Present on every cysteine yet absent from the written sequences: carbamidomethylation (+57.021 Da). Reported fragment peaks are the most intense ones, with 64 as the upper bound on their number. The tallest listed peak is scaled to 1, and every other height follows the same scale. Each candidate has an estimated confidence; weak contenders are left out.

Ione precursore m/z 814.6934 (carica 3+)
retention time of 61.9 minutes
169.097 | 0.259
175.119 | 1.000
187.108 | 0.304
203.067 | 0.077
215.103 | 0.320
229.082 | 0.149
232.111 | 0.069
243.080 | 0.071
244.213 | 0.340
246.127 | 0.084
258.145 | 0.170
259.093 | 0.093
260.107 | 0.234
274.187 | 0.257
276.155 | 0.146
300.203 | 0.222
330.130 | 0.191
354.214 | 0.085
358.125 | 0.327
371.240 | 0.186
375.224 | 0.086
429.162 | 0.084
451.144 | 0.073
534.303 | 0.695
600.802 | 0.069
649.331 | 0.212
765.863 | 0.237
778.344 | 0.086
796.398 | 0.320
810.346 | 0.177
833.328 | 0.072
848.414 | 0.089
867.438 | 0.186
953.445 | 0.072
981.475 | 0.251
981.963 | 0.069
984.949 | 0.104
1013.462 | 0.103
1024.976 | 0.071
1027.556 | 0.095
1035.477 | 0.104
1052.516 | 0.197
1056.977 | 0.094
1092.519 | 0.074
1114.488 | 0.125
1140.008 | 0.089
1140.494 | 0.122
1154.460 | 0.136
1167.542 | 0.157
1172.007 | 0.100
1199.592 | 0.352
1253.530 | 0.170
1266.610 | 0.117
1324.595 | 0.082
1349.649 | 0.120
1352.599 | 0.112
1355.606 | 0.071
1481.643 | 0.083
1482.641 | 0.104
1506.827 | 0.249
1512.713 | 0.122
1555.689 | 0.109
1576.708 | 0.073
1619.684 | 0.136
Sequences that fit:
* VDDSGPASHYM[Oxidation]VDANAFDYPVR [99%]
Chemical formula: C106H152N28O37S
Cleavages seen: 17 of 21
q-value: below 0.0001
Organism: Entamoeba histolytica
Measured neutral mass: 2441.058 Da
Residues whose order the peaks leave open: P6-H9, Y10-M11
Annotated peaks: internal PA = 169.097, y1+ = 175.119, a2+ = 187.108, internal DS = 203.067, b2+ = 215.103, y2+ = 274.187, b3+ = 330.130, y3-NH3+ = 354.214, y3+ = 371.240, y4+ = 534.303, y5+ = 649.331, y6+ = 796.398, y7+ = 867.438, y8+ = 981.475, y17++ = 984.949, y18++ = 1013.462, y19-CH4SO++ = 1024.976, y9+ = 1052.516, y19++ = 1056.977, y20++ = 1114.488, y21-CH4SO++ = 1140.008, y10+ = 1167.542, y21++ = 1172.007, y11+ = 1266.610, y12-CH4SO+ = 1349.649, y13-CH4SO+ = 1512.713, y13+ = 1576.708

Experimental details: This sample is of Entamoeba histolytica HM-1:IMSS origin. The sample: strain: HM-1:IMSS; material: trophozoites; genotype: empty vector (pEhEx-HA mock); treatment: DSP crosslinking; medium: BIS medium; extract: anti-HA co-immunoprecipitation eluate. The peptides result from digestion with trypsin. Data were collected on Orbitrap Fusion Lumos.